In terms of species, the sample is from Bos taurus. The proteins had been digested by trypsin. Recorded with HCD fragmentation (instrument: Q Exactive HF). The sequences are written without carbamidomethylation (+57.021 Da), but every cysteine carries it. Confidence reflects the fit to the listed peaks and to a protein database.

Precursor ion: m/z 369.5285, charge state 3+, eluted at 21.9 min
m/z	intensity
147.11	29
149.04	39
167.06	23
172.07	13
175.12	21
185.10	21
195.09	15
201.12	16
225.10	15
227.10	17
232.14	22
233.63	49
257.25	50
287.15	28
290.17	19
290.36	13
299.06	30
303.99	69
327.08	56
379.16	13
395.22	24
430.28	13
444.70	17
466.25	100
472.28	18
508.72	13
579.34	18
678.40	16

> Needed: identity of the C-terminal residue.
Arginine, symbol R.

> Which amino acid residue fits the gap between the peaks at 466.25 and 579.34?
For a gap of 113.09, the match is leucine or isoleucine (L/I), with residue mass 113.08.

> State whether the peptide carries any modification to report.
None.

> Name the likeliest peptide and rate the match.
NGQEVLPHGR
ID confidence: confident, 99%

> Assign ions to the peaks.
466.25 y4 | 233.63 y4^2 | 395.22 y7-18^2 | 232.14 y2 | 185.10 y3^2 | 175.12 y1 | 290.17 y5^2 | 579.34 y5 | 678.40 y6 | 172.07 b2

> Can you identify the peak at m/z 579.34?
m/z 579.34: y5, the last 5 residues (LPHGR), charge 1+.

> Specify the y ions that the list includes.
y1, y2, y3, y4, y5 and y6.

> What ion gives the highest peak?
The annotation at m/z 466.25 is y4, which stands for the last 4 residues (PHGR), charge 1+.